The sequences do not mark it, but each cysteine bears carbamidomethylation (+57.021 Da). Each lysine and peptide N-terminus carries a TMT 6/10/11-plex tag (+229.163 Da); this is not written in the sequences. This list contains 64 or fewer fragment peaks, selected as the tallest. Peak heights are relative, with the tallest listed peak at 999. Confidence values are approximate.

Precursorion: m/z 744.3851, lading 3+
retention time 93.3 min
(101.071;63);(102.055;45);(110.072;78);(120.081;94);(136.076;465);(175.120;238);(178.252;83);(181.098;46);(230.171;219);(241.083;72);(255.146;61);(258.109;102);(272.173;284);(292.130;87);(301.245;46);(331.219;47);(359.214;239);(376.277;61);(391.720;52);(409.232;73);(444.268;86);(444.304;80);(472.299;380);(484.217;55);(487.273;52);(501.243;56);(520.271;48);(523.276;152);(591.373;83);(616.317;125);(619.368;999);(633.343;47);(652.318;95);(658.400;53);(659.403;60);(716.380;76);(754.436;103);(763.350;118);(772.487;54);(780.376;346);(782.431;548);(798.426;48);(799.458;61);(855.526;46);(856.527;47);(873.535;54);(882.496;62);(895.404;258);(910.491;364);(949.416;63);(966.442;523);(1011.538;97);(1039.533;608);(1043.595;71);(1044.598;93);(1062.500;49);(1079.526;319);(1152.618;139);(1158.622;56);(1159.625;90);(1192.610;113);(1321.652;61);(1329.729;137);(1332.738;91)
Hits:
- EIFYQELLADQENHPR [near certain, 99%]
Modifications: only the fixed ones
Matched intensity: 80%
Cleavages seen: 15 of 15
Organism: Desulfitobacterium hafniense
Order not fixed by the main ion series: none
Peaks accounted for:
(101.071;63) <imm(Q)>;(102.055;45) <imm(E)>;(110.072;78) <imm(H)>;(120.081;94) <imm(F)>;(136.076;465) <imm(Y)>;(175.120;238) <y1>;(178.252;83) <?>;(181.098;46) <?>;(230.171;219) <whole tag>;(241.083;72) <?>;(255.146;61) <y2-NH3>;(258.109;102) <int(QE)>;(272.173;284) <y2>;(292.130;87) <int(YQ)>;(301.245;46) <?>;(331.219;47) <a1>;(359.214;239) <b1>;(376.277;61) <?>;(391.720;52) <?>;(409.232;73) <y3>;(444.268;86) <?>;(444.304;80) <a2>;(472.299;380) <b2>;(484.217;55) <?>;(487.273;52) <?>;(501.243;56) <?>;(520.271;48) <?>;(523.276;152) <y4>;(591.373;83) <a3>;(616.317;125) <?>;(619.368;999) <b3>;(633.343;47) <?>;(652.318;95) <y5>;(658.400;53) <?>;(659.403;60) <?>;(716.380;76) <?>;(754.436;103) <a4>;(763.350;118) <y6-NH3>;(772.487;54) <?>;(780.376;346) <y6>;(782.431;548) <b4>;(798.426;48) <?>;(799.458;61) <?>;(855.526;46) <?>;(856.527;47) <?>;(873.535;54) <?>;(882.496;62) <a5>;(895.404;258) <y7>;(910.491;364) <b5>;(949.416;63) <y8-NH3>;(966.442;523) <y8>;(1011.538;97) <a6>;(1039.533;608) <b6>;(1043.595;71) <?>;(1044.598;93) <?>;(1062.500;49) <y9-NH3>;(1079.526;319) <y9>;(1152.618;139) <b7>;(1158.622;56) <?>;(1159.625;90) <?>;(1192.610;113) <y10>;(1321.652;61) <y11>;(1329.729;137) <?>;(1332.738;91) <?>

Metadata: Material from Desulfitobacterium hafniense DCB-2 was analysed. Conditions of this sample: strain: DCB-2; material: cells; extract: OFF-Gel peptide fraction; fraction: 01. Proteins were subjected to digestion with trypsin. Setup: Orbitrap Fusion Lumos, HCD.